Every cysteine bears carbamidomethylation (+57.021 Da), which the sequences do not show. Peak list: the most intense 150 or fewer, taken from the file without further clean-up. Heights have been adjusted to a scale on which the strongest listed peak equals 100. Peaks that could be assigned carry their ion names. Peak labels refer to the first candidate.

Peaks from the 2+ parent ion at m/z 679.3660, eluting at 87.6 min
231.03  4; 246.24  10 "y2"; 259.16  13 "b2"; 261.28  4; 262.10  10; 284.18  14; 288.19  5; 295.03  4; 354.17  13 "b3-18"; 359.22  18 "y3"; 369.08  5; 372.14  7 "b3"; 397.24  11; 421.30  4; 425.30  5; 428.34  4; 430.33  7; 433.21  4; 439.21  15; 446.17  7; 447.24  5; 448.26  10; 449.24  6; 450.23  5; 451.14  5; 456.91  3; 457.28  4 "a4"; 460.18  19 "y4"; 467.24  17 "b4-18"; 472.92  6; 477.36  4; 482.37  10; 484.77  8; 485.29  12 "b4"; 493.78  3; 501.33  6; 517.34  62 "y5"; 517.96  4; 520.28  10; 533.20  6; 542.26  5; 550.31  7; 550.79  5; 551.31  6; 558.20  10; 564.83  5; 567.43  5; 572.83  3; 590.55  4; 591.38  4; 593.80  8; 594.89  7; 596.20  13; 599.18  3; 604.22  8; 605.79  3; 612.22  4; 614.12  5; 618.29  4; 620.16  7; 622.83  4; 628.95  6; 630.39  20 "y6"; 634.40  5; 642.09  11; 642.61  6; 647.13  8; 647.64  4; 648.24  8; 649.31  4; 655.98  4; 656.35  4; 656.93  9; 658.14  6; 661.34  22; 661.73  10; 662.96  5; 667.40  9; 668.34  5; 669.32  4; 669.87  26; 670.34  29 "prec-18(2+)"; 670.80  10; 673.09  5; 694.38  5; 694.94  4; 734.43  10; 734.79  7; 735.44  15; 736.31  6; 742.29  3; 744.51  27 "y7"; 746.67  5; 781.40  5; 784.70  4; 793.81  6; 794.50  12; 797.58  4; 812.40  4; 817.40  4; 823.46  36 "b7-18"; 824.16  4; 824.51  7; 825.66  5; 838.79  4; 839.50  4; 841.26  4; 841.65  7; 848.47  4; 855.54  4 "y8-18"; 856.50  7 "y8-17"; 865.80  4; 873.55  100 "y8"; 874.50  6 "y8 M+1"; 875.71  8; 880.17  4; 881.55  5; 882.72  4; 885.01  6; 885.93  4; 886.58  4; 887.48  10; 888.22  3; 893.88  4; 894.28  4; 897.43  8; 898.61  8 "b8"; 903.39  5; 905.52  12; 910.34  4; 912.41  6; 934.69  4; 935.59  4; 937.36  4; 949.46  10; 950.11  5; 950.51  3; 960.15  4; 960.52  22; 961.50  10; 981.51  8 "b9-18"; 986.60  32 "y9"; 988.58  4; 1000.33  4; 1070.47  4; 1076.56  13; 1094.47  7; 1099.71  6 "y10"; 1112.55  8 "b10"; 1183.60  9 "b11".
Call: EELIENLGTIAR (confident)
Bond coverage: 10 of 11; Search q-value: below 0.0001; Protein: Histidine kinase/HSP90-like ATPase domain-containing protein (AB1Y20_009262, A0AB34K0Z7); Residues: 142-153

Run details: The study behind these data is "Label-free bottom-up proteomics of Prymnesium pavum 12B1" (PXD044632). Organism: Prymnesium parvum. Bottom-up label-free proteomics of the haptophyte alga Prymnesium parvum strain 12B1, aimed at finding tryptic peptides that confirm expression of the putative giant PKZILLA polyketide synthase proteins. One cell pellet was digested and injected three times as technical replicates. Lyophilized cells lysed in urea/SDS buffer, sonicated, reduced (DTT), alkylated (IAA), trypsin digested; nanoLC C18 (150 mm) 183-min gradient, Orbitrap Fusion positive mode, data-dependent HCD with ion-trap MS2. Recorded for this sample: strain: 12B1; material: lyophilized cell pellet; extract: tryptic peptides (urea/SDS lysate). The sample was digested using trypsin. Spectra were acquired by CID fragmentation; the instrument was Orbitrap Fusion. Fragment m/z values are accurate only to about 0.5.